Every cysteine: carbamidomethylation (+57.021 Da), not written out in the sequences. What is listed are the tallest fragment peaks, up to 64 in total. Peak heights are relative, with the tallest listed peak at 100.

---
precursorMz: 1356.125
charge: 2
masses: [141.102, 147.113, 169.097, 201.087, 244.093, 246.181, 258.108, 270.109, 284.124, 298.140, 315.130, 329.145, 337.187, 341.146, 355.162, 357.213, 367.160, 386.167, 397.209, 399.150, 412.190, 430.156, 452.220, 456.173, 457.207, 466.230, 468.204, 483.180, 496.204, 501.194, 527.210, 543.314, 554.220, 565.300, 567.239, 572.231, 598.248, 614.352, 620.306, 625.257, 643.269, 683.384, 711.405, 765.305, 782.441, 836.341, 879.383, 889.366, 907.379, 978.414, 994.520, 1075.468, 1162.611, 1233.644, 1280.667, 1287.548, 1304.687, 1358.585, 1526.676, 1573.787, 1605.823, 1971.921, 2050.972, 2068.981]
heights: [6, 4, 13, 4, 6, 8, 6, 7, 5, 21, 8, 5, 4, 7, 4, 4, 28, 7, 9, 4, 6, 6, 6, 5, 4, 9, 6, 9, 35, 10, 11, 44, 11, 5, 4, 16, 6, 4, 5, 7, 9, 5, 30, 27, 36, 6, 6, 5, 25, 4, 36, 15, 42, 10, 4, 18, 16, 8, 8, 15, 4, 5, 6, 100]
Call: AADGGEAAPPGDEPGDAAPAPDAPAPAEVK (confident)
Calculated mass: 2710.2358 Da
Matched intensity: 75%
Bonds covered: 17 of 29
Observed mass: 2710.235 Da
Ions assigned: internal-AP-CO at 141.102, y1 at 147.113, internal-AP at 169.097, internal-EA at 201.087, internal-ADG at 244.093, y2 at 246.181, b3 at 258.108, internal-PGD at 270.109, internal-EPG at 284.124, internal-PAE at 298.140, b4 at 315.130, internal-GEAA at 329.145, internal-AAPP at 337.187, internal-PGDA at 341.146, internal-DAAP at 355.162, y3-H2O at 357.213, internal-PPGD at 367.160, internal-PAEV at 397.209, internal-PGDE at 399.150, internal-PAPAE at 466.230, b6-H2O at 483.180, internal-PPGDE at 496.204, b6 at 501.194, y5 at 543.314, b7-H2O at 554.220, internal-PAPAEV at 565.300, b7 at 572.231, y6 at 614.352, b8-H2O at 625.257, b8 at 643.269, y7 at 711.405, y8 at 782.441, y10 at 994.520, y12 at 1162.611, y13 at 1233.644, y14 at 1304.687, y17 at 1573.787, y21 at 1971.921, y22-H2O at 2050.972, y22 at 2068.981

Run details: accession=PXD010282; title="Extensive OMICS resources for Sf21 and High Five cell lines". The study covers Spodoptera frugiperda and Trichoplusia ni. Sample details: strain: Sf21; material: cells; extract: tryptic peptides, high pH reversed-phase prefractionated; method: MaxQuant Andromeda peak list, HCD FTMS. The proteins had been digested by trypsin. The software merged each recognised isotope cluster into one peak at charge 1.